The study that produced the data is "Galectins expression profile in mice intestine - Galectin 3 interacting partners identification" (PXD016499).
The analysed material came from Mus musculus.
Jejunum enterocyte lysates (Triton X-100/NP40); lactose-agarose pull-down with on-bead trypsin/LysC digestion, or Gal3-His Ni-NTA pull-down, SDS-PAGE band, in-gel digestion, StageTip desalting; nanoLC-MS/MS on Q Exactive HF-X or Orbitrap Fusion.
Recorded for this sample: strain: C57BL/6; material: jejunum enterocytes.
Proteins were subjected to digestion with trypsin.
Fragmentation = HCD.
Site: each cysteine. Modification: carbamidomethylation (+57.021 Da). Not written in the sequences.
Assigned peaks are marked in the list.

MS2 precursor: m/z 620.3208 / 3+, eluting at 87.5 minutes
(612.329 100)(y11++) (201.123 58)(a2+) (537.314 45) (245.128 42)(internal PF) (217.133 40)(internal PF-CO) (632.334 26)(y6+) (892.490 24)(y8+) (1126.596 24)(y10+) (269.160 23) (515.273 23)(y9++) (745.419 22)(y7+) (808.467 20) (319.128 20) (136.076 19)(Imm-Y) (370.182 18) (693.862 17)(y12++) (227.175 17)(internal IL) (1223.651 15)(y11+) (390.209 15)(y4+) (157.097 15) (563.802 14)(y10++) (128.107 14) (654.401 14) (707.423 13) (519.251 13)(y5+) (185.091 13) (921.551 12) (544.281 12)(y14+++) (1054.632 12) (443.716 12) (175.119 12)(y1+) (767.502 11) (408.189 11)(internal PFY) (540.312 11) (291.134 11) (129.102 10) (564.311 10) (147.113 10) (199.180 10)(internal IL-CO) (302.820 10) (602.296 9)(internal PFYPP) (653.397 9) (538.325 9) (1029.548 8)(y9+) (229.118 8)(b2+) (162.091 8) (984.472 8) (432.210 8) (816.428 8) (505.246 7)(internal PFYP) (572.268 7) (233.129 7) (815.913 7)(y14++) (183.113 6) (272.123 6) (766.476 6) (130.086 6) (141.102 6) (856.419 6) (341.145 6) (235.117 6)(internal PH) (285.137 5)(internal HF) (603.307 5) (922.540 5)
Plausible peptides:
* DLPFYPPHFILEGASR (99%)
Modifications: none; Molecular formula: C89H127N21O23; Precursor mass error: -0.4 ppm; Bonds covered: 11 of 15; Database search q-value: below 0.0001; Measured neutral mass: 1857.941 Da; Order taken from the database: D1-L2, P3-F4, G13-S15
Looks chimeric with: SPSSLLIASLHL/2 at m/z 619.36, with b2+ (185.09), y2+ (269.16), b3+ (272.12), y5+ (540.31), y6+ (653.40), y7+ (766.48)